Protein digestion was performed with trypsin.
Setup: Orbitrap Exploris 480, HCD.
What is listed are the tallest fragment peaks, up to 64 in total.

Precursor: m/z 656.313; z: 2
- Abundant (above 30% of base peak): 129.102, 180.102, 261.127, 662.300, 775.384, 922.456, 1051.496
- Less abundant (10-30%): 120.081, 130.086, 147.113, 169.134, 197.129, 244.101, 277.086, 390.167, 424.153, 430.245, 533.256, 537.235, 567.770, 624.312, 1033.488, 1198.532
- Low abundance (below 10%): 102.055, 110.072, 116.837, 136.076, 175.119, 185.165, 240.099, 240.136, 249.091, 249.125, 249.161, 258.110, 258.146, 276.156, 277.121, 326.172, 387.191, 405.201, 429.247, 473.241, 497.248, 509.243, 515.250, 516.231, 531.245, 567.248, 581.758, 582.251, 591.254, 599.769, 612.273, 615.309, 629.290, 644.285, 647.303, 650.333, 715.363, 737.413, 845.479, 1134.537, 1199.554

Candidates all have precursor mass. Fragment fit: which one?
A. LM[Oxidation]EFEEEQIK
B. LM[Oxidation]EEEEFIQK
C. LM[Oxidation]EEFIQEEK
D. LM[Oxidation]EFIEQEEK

D

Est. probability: 99%
Peak annotations: 102.06 is imm. E; 120.08 is imm. F; 129.10 is y1-H2O; 130.09 is y1-NH3; 147.11 is y1; 197.13 is b2-CH4SO; 240.10 is internal EQ-H2O; 249.09 is internal M[Oxidation]E-CO; 249.13 is internal EF-CO; 258.11 is internal EQ; 258.15 is y2-H2O; 261.13 is b2; 276.16 is y2; 277.09 is internal M[Oxidation]E; 277.12 is internal EF; 326.17 is b3-CH4SO; 387.19 is y3-H2O; 390.17 is b3; 405.20 is y3; 424.15 is internal M[Oxidation]EF; 473.24 is b4-CH4SO; 509.24 is a4; 515.25 is y4-H2O; 516.23 is y4-NH3; 533.26 is y4; 537.24 is b4; 567.77 is y9-CH4SO²⁺; 591.25 is y9-NH3²⁺; 599.77 is y9²⁺; 624.31 is prec-CH4SO²⁺; 644.29 is y5-H2O; 647.30 is prec-H2O²⁺; 662.30 is y5; 715.36 is b6-CH4SO; 775.38 is y6; 922.46 is y7; 1033.49 is y8-H2O; 1051.50 is y8; 1134.54 is y9-CH4SO; 1198.53 is y9